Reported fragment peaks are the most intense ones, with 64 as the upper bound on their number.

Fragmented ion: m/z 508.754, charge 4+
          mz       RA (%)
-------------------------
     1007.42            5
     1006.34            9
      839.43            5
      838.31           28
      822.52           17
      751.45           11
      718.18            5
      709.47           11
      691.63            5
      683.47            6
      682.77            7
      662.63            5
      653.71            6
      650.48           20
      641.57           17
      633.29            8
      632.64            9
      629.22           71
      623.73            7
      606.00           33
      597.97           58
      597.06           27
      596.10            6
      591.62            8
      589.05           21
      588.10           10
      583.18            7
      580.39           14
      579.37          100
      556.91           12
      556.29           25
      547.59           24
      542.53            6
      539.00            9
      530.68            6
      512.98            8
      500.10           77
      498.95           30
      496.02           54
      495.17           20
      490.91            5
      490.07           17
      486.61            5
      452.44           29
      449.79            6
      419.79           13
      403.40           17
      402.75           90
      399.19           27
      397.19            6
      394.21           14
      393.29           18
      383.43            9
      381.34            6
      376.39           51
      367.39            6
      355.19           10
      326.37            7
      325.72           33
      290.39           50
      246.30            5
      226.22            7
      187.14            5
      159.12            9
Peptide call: LSHQENEWSVATAPVHAR
ID confidence: confident
Chemical formula: C88H134N28O28
Monoisotopic mass: 2030.9922 Da
Matched intensity: 56%
Bond coverage: 10 of 17
From protein: Two-component response regulator-like APRR1 (APRR1, Q9LKL2)
Protein positions: 193-210
Organism: Arabidopsis thaliana
Order not shown by the fragments: L1-N6, P14-V15, A17-R18
Peak labels: 159.12 imm(W) | 246.30 y2 | 290.39 y5^2 | 325.72 y6^2 | 355.19 b6^2 | 376.39 y7^2 | 383.43 y3 | 399.19 y11^3 | 419.79 b7^2 | 452.44 y9-H2O^2 | 496.02 y10-H2O^2 | 512.98 b8^2 | 556.29 b9^2 | 579.37 y5 | 580.39 y5 isotope | 589.05 y11-H2O^2 | 597.06 b10-H2O^2 | 597.97 y11^2 | 606.00 b10^2 | 641.57 b11^2 | 650.48 y6 | 662.63 y12^2 | 709.47 b6 | 751.45 y7 | 822.52 y8 | 838.31 b7 | 839.43 b7 isotope | 1006.34 b8-H2O

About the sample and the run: This sample is of Arabidopsis thaliana origin. Sample details: material: leaf; extract: anti-Myc immunoprecipitate, SDS-PAGE gel band. For digestion, trypsin was used. Data were collected on LTQ Orbitrap. Fragment masses are of low resolution, good to about 0.5 m/z.